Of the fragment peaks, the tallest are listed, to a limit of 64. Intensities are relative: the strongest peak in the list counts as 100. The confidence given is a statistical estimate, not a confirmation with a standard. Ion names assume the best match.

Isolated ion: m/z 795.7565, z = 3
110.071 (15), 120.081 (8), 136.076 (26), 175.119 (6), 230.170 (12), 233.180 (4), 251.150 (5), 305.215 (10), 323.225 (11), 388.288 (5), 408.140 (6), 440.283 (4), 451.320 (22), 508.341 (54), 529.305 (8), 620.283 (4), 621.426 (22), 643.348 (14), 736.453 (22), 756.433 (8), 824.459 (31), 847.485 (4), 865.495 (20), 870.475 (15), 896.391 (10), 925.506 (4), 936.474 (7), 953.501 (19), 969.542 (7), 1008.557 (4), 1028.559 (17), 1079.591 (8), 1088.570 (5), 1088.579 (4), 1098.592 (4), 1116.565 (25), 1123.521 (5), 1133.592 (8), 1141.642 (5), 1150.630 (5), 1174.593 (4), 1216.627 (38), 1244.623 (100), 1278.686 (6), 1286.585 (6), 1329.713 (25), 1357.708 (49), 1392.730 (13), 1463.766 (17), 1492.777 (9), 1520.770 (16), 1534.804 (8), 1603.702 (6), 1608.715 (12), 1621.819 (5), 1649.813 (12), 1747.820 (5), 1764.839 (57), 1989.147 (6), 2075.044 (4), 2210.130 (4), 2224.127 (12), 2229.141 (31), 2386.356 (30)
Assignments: 120.081: immonium F; 136.076: immonium Y; 305.215: whole tag; 408.140: int. DEY; 451.320: y1; 508.341: y2; 621.426: y3; 736.453: y4; 824.459: b4; 847.485: y5-H2O; 865.495: y5; 925.506: a5; 936.474: b5-NH3; 953.501: b5; 1028.559: y6; 1088.570: a6; 1116.565: b6; 1141.642: y7; 1216.627: a7; 1244.623: b7; 1329.713: a8; 1357.708: b8; 1492.777: a9; 1520.770: b9; 1621.819: a10; 1649.813: b10; 1747.820: b11-NH3; 1764.839: b11
Candidates: {"[TMTpro]-RFTDEYQLYEDIGK[TMTpro]": "99%"}
PTMs: a TMTpro tag on the N-terminus and a TMTpro tag on K14
Chemical formula: C96[13C]14H167N21[15N]4O33
Precursor error: -1.4 ppm
Explained intensity: 66%
Bonds covered: 10 of 13
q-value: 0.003
From protein: Calcium/calmodulin-dependent protein kinase type II subunit beta (Camk2b, P08413)
Position in protein: 9-22
Precursor neutral mass: 2384.248 Da
Termini: one end was not made by the enzyme

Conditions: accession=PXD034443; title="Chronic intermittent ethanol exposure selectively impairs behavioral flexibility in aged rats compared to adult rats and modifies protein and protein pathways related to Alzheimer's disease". This sample is of Rattus norvegicus origin. Experimental condition: material: hippocampus; time: young adult (8 weeks old at start); tmt mix: ethanol gavage and water gavage rats; fraction: 21. The digest was prepared with trypsin. Mass spectrometer used: Q Exactive HF.